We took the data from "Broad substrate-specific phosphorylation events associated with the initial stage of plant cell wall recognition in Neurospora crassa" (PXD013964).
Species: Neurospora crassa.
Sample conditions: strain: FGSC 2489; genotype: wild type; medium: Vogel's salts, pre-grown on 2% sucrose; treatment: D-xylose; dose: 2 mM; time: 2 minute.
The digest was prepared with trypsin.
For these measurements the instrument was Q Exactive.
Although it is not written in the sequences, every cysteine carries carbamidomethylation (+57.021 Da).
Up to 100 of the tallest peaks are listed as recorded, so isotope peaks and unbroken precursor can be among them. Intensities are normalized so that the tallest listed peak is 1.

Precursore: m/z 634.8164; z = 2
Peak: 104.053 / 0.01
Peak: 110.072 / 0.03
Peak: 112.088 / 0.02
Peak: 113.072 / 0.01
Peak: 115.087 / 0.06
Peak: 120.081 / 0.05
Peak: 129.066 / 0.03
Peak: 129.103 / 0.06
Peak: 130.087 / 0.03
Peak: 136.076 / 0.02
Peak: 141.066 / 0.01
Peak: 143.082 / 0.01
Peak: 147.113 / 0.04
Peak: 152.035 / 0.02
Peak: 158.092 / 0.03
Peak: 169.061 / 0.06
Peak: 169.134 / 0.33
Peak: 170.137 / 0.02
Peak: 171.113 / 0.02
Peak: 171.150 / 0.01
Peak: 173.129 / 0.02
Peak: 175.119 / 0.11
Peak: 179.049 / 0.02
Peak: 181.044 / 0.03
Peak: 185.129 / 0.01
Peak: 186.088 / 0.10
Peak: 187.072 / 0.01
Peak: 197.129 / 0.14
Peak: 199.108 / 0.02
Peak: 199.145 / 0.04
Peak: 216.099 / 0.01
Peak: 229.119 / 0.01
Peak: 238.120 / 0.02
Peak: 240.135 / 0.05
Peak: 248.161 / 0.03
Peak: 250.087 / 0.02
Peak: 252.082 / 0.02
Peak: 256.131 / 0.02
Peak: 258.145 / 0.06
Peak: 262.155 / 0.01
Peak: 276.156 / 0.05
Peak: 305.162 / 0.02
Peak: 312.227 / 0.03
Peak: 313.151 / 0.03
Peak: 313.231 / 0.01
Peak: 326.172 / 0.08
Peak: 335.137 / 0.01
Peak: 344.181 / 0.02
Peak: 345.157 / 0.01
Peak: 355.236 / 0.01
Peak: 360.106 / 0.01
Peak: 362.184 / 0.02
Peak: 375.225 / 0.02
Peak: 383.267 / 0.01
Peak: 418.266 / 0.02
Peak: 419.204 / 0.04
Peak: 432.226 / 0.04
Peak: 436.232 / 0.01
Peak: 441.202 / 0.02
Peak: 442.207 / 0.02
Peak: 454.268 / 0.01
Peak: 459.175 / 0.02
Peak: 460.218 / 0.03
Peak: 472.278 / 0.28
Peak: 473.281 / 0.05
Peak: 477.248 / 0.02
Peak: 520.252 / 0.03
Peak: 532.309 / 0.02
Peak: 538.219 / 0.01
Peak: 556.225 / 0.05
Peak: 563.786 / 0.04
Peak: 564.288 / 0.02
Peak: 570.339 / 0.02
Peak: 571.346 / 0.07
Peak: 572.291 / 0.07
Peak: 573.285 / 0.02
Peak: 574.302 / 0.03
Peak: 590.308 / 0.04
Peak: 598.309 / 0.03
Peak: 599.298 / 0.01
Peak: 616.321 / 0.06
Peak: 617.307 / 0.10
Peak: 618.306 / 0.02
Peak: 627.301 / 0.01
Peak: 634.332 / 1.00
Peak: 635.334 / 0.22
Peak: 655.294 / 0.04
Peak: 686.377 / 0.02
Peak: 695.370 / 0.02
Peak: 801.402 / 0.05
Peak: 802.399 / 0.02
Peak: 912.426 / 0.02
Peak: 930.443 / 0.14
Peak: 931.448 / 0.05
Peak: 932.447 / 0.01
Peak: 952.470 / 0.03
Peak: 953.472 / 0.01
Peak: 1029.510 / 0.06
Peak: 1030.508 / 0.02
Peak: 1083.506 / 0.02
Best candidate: AAPVEDDVPVEK
Assignment confidence: 90%
Chemical formula: C55H89N13O21 | Calculated monoisotopic mass: 1267.6296 Da | Error: -8.9 ppm | Bonds covered: 10 of 11 | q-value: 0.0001
Ions assigned: y4 at 472.278; y8 at 930.443; internal PVE at 326.172; y5 at 571.346; y1-H2O at 129.103; y2-H2O at 258.145; a2 at 115.087; y9 at 1029.510; internal PVEDD at 556.225; y4 iso1 at 473.281; y2 at 276.156; y8 iso1 at 931.448; y7 at 801.402; b3 at 240.135; y10 2+ at 563.786; y1 at 147.113; internal PVEDDV at 655.294; y1-NH3 at 130.087; y6 at 686.377; internal PVED at 441.202; y10 2+ iso1 at 564.288; y9 iso1 at 1030.508; y8-H2O at 912.426; y7 iso1 at 802.399; internal VEDD at 459.175; y3 at 375.225; b2 at 143.082; y4-H2O at 454.268; internal EDD at 360.106; y8 iso2 at 932.447